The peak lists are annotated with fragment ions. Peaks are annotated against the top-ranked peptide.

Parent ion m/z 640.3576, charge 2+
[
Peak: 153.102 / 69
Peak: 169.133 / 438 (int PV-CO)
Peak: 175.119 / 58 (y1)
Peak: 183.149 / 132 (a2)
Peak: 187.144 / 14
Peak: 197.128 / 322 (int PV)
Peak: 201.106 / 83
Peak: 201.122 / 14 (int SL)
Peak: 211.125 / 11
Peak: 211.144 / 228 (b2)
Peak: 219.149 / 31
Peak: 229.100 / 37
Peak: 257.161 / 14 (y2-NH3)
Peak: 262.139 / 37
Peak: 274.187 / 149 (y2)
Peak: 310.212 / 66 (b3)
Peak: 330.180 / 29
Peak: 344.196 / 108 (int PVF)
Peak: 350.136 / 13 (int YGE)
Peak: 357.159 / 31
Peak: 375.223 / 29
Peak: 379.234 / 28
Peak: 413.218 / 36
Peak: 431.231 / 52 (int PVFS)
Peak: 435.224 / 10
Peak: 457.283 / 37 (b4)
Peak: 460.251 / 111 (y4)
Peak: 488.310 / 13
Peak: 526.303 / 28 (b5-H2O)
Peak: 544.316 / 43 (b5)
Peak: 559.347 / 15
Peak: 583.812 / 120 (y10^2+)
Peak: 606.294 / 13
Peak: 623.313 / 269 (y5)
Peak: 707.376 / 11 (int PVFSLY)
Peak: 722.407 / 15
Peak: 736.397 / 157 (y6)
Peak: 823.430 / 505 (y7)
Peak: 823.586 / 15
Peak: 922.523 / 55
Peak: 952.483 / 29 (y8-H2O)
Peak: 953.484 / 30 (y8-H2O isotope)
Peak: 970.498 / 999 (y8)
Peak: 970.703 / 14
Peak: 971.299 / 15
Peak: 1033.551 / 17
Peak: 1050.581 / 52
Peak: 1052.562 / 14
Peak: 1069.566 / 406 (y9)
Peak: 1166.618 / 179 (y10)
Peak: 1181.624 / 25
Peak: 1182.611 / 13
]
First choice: IPVFSLYGEVR (0.99)
Precursor mass error: +2.7 ppm
Cleavages seen: 9 of 10
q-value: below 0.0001
Observed mass: 1278.701 Da
Residues the ladder does not order: G8-E9

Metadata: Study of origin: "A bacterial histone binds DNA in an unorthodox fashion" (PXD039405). The digesting enzyme was trypsin. Which fragmentation method? HCD.